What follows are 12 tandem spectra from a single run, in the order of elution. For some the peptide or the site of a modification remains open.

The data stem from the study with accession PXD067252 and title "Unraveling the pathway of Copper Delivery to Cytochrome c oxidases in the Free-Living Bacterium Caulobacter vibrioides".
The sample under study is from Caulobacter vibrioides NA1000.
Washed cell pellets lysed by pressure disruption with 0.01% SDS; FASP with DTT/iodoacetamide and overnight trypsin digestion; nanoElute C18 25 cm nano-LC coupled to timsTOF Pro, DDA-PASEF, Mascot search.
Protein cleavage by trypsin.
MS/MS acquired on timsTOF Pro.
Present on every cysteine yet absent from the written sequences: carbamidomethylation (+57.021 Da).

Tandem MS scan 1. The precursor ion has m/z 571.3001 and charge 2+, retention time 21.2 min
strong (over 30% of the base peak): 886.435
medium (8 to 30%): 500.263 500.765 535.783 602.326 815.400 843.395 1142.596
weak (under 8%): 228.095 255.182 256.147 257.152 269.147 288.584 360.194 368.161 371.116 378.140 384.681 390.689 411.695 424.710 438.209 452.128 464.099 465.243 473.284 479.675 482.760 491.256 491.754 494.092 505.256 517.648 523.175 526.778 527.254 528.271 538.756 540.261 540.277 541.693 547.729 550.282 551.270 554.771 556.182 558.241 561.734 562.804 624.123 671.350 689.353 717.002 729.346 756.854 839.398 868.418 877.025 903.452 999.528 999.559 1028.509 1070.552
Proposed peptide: AAIAS[Dehydrated]GSELGQR (confidence 85%); alternatively AAIASGS[Dehydrated]ELGQR (confidence 5%)
The doubt is over which residue is modified.
Annotated peaks, assuming the first: 360.194 is y3; 473.284 is y4; 491.256 is y10-H2O++; 491.754 is y10-NH3++; 500.263 is y10++; 500.765 is y10++ 13C; 526.778 is y11-H2O++; 535.783 is y11++; 540.277 is b7; 602.326 is y5; 671.350 is y6-H2O; 689.353 is y6; 729.346 is y7-NH3; 815.400 is y8; 868.418 is y9-H2O; 886.435 is y9; 999.528 is y10; 1070.552 is y11

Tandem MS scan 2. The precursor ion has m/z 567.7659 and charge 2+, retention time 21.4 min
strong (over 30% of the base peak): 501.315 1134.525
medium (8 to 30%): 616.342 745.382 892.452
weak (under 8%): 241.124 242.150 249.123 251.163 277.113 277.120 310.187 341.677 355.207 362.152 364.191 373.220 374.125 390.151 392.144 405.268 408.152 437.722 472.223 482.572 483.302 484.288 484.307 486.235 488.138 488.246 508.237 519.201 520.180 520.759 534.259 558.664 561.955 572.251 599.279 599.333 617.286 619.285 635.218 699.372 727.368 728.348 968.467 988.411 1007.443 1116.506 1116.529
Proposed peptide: [Glu->pyro-Glu]-EMFEDPTRK (confidence 70%)
Annotated peaks: 249.123 is int(FE-CO); 251.163 is y4++; 277.120 is int(FE); 355.207 is int(PTR); 362.152 is a3; 364.191 is y6-H2O++; 390.151 is b3; 392.144 is int(FED); 437.722 is y7-H2O++; 483.302 is y4-H2O; 484.288 is y4-NH3; 501.315 is y4; 519.201 is b4; 616.342 is y5; 727.368 is y6-H2O; 728.348 is y6-NH3; 745.382 is y6; 892.452 is y7; 988.411 is b8; 1134.525 is p

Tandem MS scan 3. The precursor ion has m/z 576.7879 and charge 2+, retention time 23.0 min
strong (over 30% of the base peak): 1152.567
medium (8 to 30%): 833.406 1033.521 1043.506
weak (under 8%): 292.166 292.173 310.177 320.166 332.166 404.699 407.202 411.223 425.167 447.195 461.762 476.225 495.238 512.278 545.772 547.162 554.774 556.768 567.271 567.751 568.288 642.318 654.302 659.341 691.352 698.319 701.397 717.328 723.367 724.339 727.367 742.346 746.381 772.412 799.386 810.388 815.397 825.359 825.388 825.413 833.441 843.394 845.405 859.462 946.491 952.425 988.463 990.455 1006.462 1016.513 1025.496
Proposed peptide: HS[Dehydrated]ISSFTTYK (confidence 40%)
Annotated peaks: 292.166 is y2-H2O; 292.173 is a3; 310.177 is y2; 320.166 is b3; 407.202 is b4; 411.223 is y3; 476.225 is b5-H2O; 495.238 is y4-NH3; 512.278 is y4; 642.318 is y5-NH3; 659.341 is y5; 724.339 is b7-H2O; 742.346 is b7; 746.381 is y6; 815.397 is y7-H2O; 825.388 is b8-H2O; 833.406 is y7; 843.394 is b8; 946.491 is y8; 988.463 is b9-H2O; 1006.462 is b9; 1152.567 is p

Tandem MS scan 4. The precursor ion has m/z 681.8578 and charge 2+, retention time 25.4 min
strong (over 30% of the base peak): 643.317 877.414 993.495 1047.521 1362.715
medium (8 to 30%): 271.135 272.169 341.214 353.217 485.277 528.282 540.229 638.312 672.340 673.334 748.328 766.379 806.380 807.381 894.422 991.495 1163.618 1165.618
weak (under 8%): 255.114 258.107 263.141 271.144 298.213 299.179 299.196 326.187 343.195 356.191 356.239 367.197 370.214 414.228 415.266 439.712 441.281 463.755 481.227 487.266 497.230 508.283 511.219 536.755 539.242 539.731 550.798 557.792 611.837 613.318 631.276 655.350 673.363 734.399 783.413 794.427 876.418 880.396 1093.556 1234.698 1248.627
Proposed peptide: AQAVVQQAADYAK (confidence 99%)
Annotated peaks: 271.144 is b3; 370.214 is b4; 638.312 is y6; 673.334 is p-NH3++; 766.379 is y7; 876.418 is y8-H2O; 877.414 is y8-NH3; 894.422 is y8; 993.495 is y9; 1163.618 is y11; 1362.715 is p

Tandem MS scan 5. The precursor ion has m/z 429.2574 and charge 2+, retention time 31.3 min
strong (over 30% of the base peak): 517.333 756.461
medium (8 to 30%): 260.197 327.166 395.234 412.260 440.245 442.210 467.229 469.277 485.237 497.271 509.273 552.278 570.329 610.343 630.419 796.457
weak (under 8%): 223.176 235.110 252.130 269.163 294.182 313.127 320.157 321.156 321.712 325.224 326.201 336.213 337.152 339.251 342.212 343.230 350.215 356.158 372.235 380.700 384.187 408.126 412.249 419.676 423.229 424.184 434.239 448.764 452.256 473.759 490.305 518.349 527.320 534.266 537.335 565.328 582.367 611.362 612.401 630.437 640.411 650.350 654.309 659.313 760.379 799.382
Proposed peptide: TGS[Dehydrated]ISGLLK (confidence 75%); alternatively T[Dehydrated]GSISGLLK (confidence 10%)
The doubt is over which residue is modified.
Annotated peaks, assuming the first: 260.197 is y2; 327.166 is int(GS[Dehydrated]IS); 467.229 is b6-H2O; 485.237 is b6; 517.333 is y5; 630.419 is y6; 756.461 is y8

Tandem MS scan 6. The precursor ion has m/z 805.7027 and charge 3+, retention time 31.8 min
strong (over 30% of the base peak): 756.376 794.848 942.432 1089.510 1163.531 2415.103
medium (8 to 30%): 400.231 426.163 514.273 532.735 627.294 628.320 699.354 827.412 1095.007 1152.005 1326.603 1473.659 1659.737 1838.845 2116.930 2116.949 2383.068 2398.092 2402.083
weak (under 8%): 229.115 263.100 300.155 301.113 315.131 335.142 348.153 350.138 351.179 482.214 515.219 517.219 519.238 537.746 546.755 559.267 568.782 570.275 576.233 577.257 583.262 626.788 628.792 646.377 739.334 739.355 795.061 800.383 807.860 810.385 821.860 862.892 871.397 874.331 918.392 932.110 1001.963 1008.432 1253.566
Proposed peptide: LN[Deamidated]ANYDRDTVYFDAGANNPQR (confidence 98%)
Annotated peaks: 229.115 is b2; 300.155 is b3; 301.113 is int(N[Deamidated]AN); 315.131 is int(DAGA); 400.231 is y3; 426.163 is int(YFD); 482.214 is b8++; 514.273 is y4; 532.735 is b9++; 577.257 is b5; 626.788 is y11++; 628.320 is y5; 699.354 is y6; 739.355 is y7-NH3; 756.376 is y7; 794.848 is b13++; 810.385 is y8-NH3; 821.860 is b14-NH3++; 827.412 is y8; 942.432 is y9; 1008.432 is b18++; 1089.510 is y10; 1163.531 is b10; 1326.603 is b11; 1473.659 is b12; 1659.737 is b14; 1838.845 is y16; 2415.103 is p

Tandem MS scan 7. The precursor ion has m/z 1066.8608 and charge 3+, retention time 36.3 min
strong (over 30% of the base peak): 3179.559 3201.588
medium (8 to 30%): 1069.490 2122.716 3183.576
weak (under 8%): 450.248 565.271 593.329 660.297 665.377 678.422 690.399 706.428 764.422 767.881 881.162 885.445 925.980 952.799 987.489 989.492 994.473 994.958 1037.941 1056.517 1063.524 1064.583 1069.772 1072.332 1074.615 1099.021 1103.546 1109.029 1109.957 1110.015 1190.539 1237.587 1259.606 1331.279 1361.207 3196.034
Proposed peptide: QLTHLLIYNN[Deamidated]GEHPHQAQNPEVVDFAGR (confidence 75%); alternatively QLTHLLIYN[Deamidated]NGEHPHQAQNPEVVDFAGR (confidence 10%)
The doubt is over which residue is modified.
Annotated peaks, assuming the first: 450.248 is y4; 565.271 is y5; 593.329 is b5; 706.428 is b6; 767.881 is b13++; 952.799 is y25+++; 989.492 is y9; 994.473 is y18++; 1103.546 is y10; 1109.029 is y20++; 1190.539 is y21++; 1259.606 is b22-NH3++

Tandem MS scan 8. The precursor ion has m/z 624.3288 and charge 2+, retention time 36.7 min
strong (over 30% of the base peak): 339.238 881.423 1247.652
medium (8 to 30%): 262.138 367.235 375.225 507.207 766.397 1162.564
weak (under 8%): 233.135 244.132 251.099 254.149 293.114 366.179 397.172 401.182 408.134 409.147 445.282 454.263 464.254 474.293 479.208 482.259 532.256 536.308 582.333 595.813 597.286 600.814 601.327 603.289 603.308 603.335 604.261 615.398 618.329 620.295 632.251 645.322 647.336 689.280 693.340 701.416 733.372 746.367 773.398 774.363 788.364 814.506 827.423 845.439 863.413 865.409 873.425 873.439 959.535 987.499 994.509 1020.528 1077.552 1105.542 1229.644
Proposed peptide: GIT[Dehydrated]IDYEVIDK (confidence 90%)
Annotated peaks: 244.132 is y2-H2O; 254.149 is b3; 262.138 is y2; 339.238 is a4; 367.235 is b4; 375.225 is y3; 454.263 is a5; 464.254 is b5-H2O; 474.293 is y4; 482.259 is b5; 507.207 is int(DYEV); 595.813 is y10++; 603.335 is y5; 645.322 is b6; 746.367 is a7; 766.397 is y6; 774.363 is b7; 845.439 is a8; 863.413 is y7-H2O; 873.439 is b8; 881.423 is y7; 994.509 is y8; 1077.552 is y9; 1247.652 is p

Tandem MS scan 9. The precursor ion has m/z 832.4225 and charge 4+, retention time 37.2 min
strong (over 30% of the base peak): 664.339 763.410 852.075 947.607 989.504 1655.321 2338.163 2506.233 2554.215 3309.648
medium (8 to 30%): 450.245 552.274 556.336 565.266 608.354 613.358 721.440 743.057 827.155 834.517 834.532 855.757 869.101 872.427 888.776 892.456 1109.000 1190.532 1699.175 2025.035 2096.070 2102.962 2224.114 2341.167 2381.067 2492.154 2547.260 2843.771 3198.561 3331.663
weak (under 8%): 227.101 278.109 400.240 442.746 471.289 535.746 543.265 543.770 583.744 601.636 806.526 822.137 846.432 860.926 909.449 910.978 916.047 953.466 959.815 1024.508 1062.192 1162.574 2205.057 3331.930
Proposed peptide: KQLTHLLIYNN[Deamidated]GEHPHQAQNPEVVDFAGR (confidence 60%); alternatively KQLTHLLIYN[Deamidated]NGEHPHQAQNPEVVDFAGR (confidence 25%); alternatively KQLTHLLIYNNGEHPHQ[Deamidated]AQNPEVVDFAGR (confidence 10%)
The doubt is over which residue is modified.
Annotated peaks, assuming the first: 227.101 is int(PE); 450.245 is y4; 471.289 is b4; 543.265 is y10-H2O++; 543.770 is y10-NH3++; 552.274 is y10++; 565.266 is y5; 608.354 is b5; 664.339 is y6; 721.440 is b6; 763.410 is y7; 806.526 is a7; 834.517 is b7; 892.456 is y8; 947.607 is b8; 959.815 is b25+++; 989.504 is y9; 1109.000 is y20++; 1190.532 is y21++; 2025.035 is b17; 2096.070 is b18; 2102.962 is y19; 2224.114 is b19; 2338.163 is b20; 2547.260 is b22-NH3; 3198.561 is y28

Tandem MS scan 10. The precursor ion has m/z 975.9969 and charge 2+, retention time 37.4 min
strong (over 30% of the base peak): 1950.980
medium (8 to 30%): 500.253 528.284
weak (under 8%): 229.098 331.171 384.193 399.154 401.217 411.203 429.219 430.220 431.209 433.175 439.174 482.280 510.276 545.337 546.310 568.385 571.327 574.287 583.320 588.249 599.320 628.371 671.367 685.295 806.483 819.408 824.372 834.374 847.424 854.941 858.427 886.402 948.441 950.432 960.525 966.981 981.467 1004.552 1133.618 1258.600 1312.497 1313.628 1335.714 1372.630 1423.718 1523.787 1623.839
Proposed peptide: VPMTVAGYQ[Deamidated]TLDEELKR (confidence 80%)
Annotated peaks: 411.203 is b4-H2O; 429.219 is b4; 510.276 is b5-H2O; 528.284 is b5; 545.337 is y4; 571.327 is a6; 599.320 is b6; 819.408 is b8; 948.441 is b9; 966.981 is p-H2O++; 1423.718 is y12; 1623.839 is y14; 1950.980 is p

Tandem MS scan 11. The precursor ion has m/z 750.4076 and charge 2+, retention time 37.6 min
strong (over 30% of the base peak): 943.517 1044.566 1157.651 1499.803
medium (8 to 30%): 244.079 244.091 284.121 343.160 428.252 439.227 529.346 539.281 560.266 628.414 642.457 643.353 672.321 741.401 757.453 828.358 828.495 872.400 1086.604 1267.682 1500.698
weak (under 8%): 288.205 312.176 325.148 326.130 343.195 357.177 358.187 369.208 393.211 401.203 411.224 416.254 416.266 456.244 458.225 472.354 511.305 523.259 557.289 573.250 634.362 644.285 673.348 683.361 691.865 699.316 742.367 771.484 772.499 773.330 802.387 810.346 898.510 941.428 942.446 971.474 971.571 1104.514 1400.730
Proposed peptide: VN[Deamidated]QLTDAEVLQIR (confidence 95%)
Annotated peaks: 244.091 is int(N[Deamidated]Q); 288.205 is y2; 325.148 is b3-H2O; 326.130 is b3-NH3; 343.160 is b3; 343.195 is int(QLT); 357.177 is int(N[Deamidated]QL); 401.203 is int(LTDA); 416.266 is y3; 428.252 is a4; 456.244 is b4; 458.225 is int(N[Deamidated]QLT); 529.346 is y4; 539.281 is b5-H2O; 557.289 is b5; 628.414 is y5; 634.362 is y11-H2O++; 643.353 is y11++; 672.321 is b6; 691.865 is y12-H2O++; 741.401 is p-H2O++; 757.453 is y6; 828.495 is y7; 872.400 is b8; 943.517 is y8; 971.474 is b9; 1044.566 is y9; 1157.651 is y10; 1267.682 is y11-H2O; 1400.730 is y12; 1499.803 is p

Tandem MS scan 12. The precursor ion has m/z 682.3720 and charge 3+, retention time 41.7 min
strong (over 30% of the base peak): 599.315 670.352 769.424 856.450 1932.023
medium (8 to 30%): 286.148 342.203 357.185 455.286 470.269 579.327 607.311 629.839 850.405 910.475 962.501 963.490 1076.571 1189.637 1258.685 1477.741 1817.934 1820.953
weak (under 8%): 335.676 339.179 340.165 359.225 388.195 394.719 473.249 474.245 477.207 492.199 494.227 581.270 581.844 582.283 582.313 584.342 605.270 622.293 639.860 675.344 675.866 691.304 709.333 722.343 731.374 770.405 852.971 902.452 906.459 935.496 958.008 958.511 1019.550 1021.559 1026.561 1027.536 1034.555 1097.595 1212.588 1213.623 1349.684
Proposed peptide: ILDLIQHDAGLSVAEIAE[Dehydrated]R (confidence 85%)
Annotated peaks: 286.148 is y2; 335.676 is y6++; 339.179 is y3-H2O; 340.165 is y3-NH3; 342.203 is b3; 357.185 is y3; 455.286 is b4; 470.269 is y4; 582.283 is y5-NH3; 599.315 is y5; 629.839 is b12-H2O++; 670.352 is y6; 675.344 is y13++; 769.424 is y7; 856.450 is y8; 958.008 is y18-NH3++; 958.511 is y18-NH3++ 13C; 1019.550 is b9; 1026.561 is y10; 1076.571 is b10; 1097.595 is y11; 1258.685 is b12-H2O; 1349.684 is y13; 1477.741 is y14; 1932.023 is y18